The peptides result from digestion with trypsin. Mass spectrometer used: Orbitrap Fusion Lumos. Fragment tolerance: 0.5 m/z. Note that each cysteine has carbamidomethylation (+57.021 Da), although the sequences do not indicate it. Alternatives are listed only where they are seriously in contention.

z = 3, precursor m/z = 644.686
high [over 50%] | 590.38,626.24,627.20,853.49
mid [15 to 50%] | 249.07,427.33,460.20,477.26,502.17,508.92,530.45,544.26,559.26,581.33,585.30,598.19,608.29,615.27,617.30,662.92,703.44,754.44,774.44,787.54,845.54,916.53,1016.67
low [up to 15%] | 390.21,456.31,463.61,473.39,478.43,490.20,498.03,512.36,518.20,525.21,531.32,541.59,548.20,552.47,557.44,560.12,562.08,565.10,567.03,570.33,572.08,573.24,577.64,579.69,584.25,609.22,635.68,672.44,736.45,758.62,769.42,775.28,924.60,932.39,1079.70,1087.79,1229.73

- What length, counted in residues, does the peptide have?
  It contains 20 residues.

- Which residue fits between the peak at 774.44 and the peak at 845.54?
  The gap is 71.10, which matches alanine (A), residue mass 71.04.

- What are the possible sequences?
  SPVGLAASAVYAAALLSNEK (0.99)

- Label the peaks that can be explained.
  390.21 is y3+ | 477.26 is y4+ | 590.38 is y5+ | 703.44 is y6+ | 774.44 is y7+ | 845.54 is y8+ | 916.53 is y9+ | 1079.70 is y10+ | 754.44 is b9+ | 853.49 is b10+ | 427.33 is b10++ | 1016.67 is b11+ | 508.92 is b11++ | 544.26 is b12++ | 1229.73 is b14+ | 615.27 is b14++ | 460.20 is y4-NH3+ | 736.45 is b9-H2O+ | 662.92 is b15-H2O++ | 775.28 is y7+ isotope